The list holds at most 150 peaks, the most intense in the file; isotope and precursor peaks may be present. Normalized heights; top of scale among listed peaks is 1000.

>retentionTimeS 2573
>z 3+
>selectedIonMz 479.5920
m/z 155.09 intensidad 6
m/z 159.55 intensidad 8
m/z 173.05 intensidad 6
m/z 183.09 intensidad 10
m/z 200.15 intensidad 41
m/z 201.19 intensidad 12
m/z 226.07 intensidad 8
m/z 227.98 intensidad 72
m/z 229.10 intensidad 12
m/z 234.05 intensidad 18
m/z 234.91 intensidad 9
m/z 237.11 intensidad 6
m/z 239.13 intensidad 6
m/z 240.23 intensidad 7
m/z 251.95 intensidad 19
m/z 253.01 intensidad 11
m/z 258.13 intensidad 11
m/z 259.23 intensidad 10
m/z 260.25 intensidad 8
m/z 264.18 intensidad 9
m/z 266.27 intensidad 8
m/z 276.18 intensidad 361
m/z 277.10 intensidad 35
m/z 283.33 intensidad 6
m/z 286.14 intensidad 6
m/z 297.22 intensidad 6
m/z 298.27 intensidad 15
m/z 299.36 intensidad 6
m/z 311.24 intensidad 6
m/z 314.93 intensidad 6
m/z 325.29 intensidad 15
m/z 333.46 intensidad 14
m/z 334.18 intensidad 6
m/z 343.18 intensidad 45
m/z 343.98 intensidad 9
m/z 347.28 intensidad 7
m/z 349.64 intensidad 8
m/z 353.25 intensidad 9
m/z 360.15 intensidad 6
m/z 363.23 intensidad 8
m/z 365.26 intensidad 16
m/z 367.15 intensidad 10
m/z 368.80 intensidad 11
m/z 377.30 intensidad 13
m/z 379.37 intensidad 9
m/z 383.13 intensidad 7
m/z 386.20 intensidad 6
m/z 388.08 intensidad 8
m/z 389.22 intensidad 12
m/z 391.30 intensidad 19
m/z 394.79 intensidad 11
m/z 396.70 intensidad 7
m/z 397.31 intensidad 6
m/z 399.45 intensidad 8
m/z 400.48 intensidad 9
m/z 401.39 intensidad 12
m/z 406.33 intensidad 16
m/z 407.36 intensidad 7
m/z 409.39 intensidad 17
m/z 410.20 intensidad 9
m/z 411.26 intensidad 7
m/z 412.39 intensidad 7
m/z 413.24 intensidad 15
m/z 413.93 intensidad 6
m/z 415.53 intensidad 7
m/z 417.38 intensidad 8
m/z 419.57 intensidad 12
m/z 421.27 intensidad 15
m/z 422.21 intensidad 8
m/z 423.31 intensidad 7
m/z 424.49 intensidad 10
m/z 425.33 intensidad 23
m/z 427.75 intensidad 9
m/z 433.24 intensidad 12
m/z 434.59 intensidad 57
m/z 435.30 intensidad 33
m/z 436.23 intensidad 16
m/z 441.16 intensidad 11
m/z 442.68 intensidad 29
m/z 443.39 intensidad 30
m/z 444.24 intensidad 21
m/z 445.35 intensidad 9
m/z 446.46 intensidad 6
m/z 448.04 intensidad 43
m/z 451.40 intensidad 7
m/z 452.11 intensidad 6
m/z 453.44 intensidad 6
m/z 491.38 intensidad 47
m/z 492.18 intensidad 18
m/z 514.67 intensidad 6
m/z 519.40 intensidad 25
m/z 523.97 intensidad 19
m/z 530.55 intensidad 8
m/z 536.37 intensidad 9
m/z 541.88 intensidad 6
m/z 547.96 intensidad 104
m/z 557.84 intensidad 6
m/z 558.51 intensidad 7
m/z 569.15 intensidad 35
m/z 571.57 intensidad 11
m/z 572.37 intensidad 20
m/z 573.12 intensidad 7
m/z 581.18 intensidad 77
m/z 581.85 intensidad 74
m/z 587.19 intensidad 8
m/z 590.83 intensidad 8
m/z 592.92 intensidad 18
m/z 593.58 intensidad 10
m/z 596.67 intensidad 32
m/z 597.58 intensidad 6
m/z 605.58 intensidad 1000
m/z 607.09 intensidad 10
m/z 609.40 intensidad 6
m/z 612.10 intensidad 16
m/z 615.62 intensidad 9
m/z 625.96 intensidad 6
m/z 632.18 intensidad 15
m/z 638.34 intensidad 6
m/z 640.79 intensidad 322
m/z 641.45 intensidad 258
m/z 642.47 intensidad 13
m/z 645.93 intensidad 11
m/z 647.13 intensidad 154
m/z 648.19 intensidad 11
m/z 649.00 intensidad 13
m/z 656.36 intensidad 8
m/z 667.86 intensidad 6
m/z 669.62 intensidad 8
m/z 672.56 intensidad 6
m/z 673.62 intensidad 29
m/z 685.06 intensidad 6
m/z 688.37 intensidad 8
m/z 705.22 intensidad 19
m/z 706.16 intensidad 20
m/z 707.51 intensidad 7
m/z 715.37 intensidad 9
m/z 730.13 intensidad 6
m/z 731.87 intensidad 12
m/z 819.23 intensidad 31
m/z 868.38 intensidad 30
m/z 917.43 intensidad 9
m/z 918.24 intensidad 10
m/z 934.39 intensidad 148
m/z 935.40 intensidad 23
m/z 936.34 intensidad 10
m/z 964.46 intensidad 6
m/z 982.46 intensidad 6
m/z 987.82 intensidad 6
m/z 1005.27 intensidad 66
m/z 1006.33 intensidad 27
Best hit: [Carbamidomethyl]-VADLLYWKDTR
Reliability: 85%
PTMs: carbamidomethylation on the N-terminus
Molecular formula: C66H101N17O19
Monoisotopic mass: 1435.7460 Da
Precursor mass error: +5.7 ppm
Intensity explained: 51%
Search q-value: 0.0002
Protein: Reticulon-2 (Rtn2, O70622)
Organism: Mus musculus
Measured neutral mass: 1435.754 Da
Residues the ladder does not order: Y6-W7, K8-D9, T10-R11
Peaks accounted for:
200.15 → a2
227.98 → b2
276.18 → y2
343.18 → b3
434.59 → y6(2+)
491.38 → y7(2+)
519.40 → y4
547.96 → y8(2+)
569.15 → b5
572.37 → b9-18(2+)
581.18 → b9(2+)
605.58 → y9(2+)
640.79 → y10(2+)
868.38 → y6

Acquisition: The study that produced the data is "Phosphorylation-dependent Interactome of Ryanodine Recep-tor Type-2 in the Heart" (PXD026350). Organism of origin: Mus musculus. Recorded for this sample: material: heart ventricle lysate. Peptides were generated by digestion with trypsin. Instrument used: LTQ Orbitrap Discovery. Fragmentation used: CID. MS2 resolution: low (0.5 m/z tolerance).